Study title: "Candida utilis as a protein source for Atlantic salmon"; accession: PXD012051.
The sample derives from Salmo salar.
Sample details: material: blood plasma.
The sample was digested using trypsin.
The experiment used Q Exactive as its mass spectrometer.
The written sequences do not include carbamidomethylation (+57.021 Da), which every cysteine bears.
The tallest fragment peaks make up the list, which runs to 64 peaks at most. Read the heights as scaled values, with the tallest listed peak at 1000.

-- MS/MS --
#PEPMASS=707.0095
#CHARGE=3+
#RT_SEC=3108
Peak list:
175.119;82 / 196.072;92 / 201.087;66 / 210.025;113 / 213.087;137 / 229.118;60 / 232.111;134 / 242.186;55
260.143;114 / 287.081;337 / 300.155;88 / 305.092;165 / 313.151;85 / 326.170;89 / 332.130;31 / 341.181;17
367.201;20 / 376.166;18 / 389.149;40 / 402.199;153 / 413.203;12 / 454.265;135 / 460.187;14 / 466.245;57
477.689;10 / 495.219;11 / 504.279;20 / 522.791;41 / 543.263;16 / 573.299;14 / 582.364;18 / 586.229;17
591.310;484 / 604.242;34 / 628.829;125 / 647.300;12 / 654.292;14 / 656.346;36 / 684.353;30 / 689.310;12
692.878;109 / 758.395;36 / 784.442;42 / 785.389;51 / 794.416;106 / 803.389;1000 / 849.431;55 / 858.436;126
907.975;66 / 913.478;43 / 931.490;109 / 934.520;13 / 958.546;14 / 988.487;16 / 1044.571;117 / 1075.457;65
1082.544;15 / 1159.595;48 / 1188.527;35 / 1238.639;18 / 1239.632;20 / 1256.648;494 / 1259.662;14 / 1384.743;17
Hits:
  GSCVEAMKPDIKPDSLSER (99%)
PTMs: only the fixed ones
Mass error: -0.9 ppm
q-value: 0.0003
Protein match: Albumin 2-like (LOC106570911, A0A1S3M7K5)
Location: 307-325
Organism: Salmo salar
Interpreted peaks: 175.119 -> y1 | 504.279 -> y4 | 591.310 -> y5 | 803.389 -> y7 | 402.199 -> y7(2+) | 931.490 -> y8 | 466.245 -> y8(2+) | 1044.571 -> y9 | 522.791 -> y9(2+) | 1159.595 -> y10 | 1256.648 -> y11 | 628.829 -> y11(2+) | 1384.743 -> y12 | 692.878 -> y12(2+) | 758.395 -> y13(2+) | 858.436 -> y15(2+) | 907.975 -> y16(2+) | 305.092 -> b3 | 604.242 -> b6 | 1075.457 -> b10 | 573.299 -> y5-18 | 689.310 -> y6-17 | 913.478 -> y8-18 | 1238.639 -> y11-18 | 1239.632 -> y11-17 | 849.431 -> y15-18(2+) | 287.081 -> b3-18 | 586.229 -> b6-18 | 201.087 -> int(EA) | 213.087 -> int(PD) | 229.118 -> int(VE) | 242.186 -> int(IK) | 260.143 -> int(MK) | 300.155 -> int(VEA) | 326.170 -> int(PDI) | 332.130 -> int(EAM) | 341.181 -> int(KPD) | 389.149 -> int(CVE) | 413.203 -> int(PDSL) | 454.265 -> int(KPDI) | 460.187 -> int(CVEA)